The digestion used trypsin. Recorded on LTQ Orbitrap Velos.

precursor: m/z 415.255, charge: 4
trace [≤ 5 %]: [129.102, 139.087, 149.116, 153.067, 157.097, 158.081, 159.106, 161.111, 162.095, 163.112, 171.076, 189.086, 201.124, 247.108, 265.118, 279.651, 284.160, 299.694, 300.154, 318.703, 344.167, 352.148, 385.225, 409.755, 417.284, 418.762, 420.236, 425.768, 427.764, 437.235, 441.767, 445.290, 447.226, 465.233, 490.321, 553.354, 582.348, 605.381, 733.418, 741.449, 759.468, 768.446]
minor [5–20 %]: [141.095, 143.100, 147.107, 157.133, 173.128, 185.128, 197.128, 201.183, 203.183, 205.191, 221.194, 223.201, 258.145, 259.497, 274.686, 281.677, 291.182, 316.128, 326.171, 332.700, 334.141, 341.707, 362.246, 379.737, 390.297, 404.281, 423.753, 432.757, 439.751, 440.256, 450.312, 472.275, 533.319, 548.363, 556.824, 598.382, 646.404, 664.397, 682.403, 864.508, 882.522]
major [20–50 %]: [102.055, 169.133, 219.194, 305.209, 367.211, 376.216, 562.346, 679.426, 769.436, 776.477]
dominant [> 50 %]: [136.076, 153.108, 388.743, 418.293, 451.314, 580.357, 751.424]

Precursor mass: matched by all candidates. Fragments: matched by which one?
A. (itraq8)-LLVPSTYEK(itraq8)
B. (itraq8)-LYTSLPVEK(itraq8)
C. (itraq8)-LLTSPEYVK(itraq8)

Choose B, (itraq8)-LYTSLPVEK(itraq8). Counting the matched b and y ions gives 3 for A, 9 for B and 2 for C.

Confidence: firm, 99%
Peak assignments: E immonium at 102.055, Y immonium at 136.076, internal-PV-28 at 169.133, internal-TS-18 at 171.076, internal-SL-28 at 173.128, internal-TS at 189.086, internal-PV at 197.128, internal-SL at 201.124, internal-YT-18 at 247.108, internal-YT at 265.118, y2-18^2 at 281.677, tag ion at 305.209, internal-PVE at 326.171, internal-YTS at 352.148, y4-18^2 at 379.737, y4^2 at 388.743, a1 at 390.297, b1 at 418.293, y1 at 451.314, internal-YTSL at 465.233, y2-18 at 562.346, y2 at 580.357, b3-18 at 664.397, y3 at 679.426, b3 at 682.403, b4-18 at 751.424, b4 at 769.436, y4 at 776.477, b5-18 at 864.508, b5 at 882.522